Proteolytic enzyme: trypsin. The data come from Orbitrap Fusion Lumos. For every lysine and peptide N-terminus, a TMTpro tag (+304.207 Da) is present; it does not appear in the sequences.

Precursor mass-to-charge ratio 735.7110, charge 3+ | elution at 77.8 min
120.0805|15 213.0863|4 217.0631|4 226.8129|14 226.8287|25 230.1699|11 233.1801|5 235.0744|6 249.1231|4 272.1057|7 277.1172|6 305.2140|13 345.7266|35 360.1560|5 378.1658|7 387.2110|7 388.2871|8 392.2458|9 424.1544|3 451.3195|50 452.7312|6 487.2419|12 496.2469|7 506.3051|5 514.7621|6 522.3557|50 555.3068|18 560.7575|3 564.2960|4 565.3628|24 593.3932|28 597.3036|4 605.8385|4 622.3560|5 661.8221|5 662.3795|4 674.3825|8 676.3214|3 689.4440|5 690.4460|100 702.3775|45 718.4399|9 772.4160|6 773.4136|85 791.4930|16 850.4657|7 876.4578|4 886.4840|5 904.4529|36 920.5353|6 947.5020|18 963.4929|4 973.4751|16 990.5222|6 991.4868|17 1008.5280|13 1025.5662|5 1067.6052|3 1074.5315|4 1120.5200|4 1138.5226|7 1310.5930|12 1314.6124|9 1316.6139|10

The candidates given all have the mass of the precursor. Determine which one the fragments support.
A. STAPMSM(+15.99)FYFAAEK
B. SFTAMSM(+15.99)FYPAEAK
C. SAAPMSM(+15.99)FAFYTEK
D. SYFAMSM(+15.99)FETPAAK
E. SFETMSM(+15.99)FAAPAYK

The answer is D. Matched ions (b and y): 2 for A, 3 for B, 2 for C, 15 for D and 2 for E.

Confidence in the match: high
Annotated peaks: 120.0805 F immonium; 217.0631 internal SM(+15.99)-H2O; 235.0744 internal SM(+15.99); 249.1231 internal FE-CO; 277.1172 internal FE; 305.2140 intact tag; 345.7266 y4²⁺; 360.1560 internal FET-H2O; 378.1658 internal FET; 392.2458 b1; 424.1544 internal M(+15.99)FE; 451.3195 y1; 522.3557 y2; 555.3068 b2; 593.3932 y3; 674.3825 a3; 690.4460 y4; 702.3775 b3; 773.4136 b4; 791.4930 y5; 876.4578 a5; 904.4529 b5; 920.5353 y6; 963.4929 a6; 973.4751 b6-H2O; 991.4868 b6; 1067.6052 y7; 1120.5200 b7-H2O; 1138.5226 b7